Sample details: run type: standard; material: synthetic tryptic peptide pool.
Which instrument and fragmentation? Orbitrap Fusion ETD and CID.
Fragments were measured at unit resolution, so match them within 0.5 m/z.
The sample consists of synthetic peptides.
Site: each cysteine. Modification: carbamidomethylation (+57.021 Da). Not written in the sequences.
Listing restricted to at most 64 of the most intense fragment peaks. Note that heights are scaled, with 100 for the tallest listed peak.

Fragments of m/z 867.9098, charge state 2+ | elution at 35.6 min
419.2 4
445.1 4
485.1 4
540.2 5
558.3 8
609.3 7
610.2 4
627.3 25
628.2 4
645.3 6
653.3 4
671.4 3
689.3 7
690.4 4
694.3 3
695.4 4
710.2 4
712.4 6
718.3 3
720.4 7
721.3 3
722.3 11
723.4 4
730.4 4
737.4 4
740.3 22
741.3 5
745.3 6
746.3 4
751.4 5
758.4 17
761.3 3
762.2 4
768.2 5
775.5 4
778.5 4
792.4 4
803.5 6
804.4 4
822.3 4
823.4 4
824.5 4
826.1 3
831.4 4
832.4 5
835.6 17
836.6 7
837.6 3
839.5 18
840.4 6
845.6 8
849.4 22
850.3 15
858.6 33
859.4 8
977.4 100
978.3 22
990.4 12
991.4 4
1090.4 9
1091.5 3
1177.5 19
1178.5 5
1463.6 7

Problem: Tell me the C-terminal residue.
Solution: Arginine, i.e. R.

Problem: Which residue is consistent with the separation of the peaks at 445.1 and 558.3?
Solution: The spacing comes out at 113.2. That corresponds to leucine or isoleucine (L/I), residue mass 113.1.

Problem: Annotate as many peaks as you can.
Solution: {"y3": 419.2, "y6": 751.4, "y8": 977.4, "y9": 1090.4, "y10": 1177.5, "b4": 445.1, "b5": 558.3, "b6": 645.3, "b7": 758.4, "b13": 1463.6, "b5-H2O": 540.2, "b6-H2O": 627.3, "b7-H2O": 740.3, "a7": 730.4, "p-H2O++": 858.6, "b7-H2O isotope": 741.3, "y8 isotope": 978.3, "y9 isotope": 1091.5, "y10 isotope": 1178.5}

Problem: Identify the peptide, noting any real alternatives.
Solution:
#1 SIEDISLPECTAM[Oxidation]PR (99%)